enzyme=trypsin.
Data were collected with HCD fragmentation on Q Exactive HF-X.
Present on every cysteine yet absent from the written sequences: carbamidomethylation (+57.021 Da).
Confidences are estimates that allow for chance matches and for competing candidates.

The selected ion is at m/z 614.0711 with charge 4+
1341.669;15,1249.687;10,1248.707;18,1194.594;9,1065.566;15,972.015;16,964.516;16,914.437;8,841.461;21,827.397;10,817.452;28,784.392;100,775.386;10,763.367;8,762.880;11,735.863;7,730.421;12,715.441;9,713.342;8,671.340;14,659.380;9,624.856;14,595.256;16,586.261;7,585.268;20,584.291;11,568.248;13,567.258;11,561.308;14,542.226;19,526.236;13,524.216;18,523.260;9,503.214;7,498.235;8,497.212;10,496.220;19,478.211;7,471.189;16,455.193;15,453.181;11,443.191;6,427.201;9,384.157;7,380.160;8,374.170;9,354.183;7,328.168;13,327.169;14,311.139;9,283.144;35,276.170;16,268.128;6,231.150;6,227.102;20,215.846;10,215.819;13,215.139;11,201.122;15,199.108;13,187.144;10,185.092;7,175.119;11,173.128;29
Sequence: FYSISSSPQAHPGEIHATVAVVR
Confidence: 90%
Mods: none; Molecular formula: C110H169N31O33; Monoisotopic mass: 2452.2499 Da; Matched intensity: 17%; Backbone bonds with an ion: 6 of 22; Measured neutral mass: 2452.255 Da; Stretches of unproven order: F1-Y2, S3-I4, P8-H11, P12-H16, A17-V22
What each peak is:
y1	175.119
a2	283.144
b2	311.139
b3-H2O	380.160
y16³⁺	561.308
y12²⁺	624.856
y7	715.441
y16²⁺	841.461
y19²⁺	972.015
y12	1248.707